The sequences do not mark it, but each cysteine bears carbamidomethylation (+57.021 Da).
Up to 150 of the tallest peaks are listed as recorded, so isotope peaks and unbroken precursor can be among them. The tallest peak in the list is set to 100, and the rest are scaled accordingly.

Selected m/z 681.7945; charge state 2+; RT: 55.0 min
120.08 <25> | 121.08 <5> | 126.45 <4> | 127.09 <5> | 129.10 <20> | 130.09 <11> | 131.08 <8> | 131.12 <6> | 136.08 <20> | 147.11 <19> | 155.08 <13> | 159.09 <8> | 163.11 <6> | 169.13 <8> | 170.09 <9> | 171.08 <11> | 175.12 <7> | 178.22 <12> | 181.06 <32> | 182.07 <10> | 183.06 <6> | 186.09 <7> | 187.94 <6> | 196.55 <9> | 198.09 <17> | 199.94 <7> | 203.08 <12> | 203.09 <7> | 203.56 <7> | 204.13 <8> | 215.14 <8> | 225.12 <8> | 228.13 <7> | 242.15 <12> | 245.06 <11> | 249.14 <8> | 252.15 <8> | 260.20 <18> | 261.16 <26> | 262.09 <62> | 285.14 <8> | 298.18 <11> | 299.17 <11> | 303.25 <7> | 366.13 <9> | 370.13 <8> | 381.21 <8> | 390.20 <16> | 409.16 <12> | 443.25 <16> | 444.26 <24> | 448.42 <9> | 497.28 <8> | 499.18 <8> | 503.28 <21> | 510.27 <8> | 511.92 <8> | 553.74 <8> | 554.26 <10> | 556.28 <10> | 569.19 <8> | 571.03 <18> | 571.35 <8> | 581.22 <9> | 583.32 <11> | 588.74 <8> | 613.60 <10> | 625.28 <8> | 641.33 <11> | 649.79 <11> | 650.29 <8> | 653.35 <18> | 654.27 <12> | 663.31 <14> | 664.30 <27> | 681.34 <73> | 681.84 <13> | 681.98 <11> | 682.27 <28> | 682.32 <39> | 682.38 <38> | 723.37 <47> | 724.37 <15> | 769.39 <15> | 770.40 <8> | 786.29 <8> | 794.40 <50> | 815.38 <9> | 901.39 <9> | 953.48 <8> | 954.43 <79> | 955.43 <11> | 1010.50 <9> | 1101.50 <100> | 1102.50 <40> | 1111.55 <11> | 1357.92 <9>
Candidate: NM[Oxidation]FCAGYLEGGK - 99%
Modified residues: oxidation on M2; Chemical formula: C58H87N15O19S2; Matched intensity: 42%; Backbone bonds with an ion: 9 of 11; Species: Bos taurus; Precursor neutral mass: 1361.574 Da; Peptide ends: one end was not made by the enzyme
What each peak is: 120.08 [immonium F]; 121.08 [immonium F 13C]; 129.10 [y(1)-H2O]; 130.09 [y(1)-NH3]; 136.08 [immonium Y]; 147.11 [y(1)]; 198.09 [b(2)-CH4SO]; 204.13 [y(2)]; 245.06 [b(2)-NH3]; 261.16 [y(3)]; 262.09 [b(2)]; 390.20 [y(4)]; 409.16 [b(3)]; 503.28 [y(5)]; 569.19 [b(4)]; 649.79 [precursor-CH4SO(2+)]; 650.29 [precursor-CH4SO(2+) 13C]; 723.37 [y(7)]; 724.37 [y(7) 13C]; 794.40 [y(8)]; 954.43 [y(9)]; 955.43 [y(9) 13C]; 1101.50 [y(10)]; 1102.50 [y(10) 13C]

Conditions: The origin of the sample is Homo sapiens. The peptides come from proteins digested with trypsin. Recorded with HCD fragmentation (instrument: Orbitrap Fusion Lumos).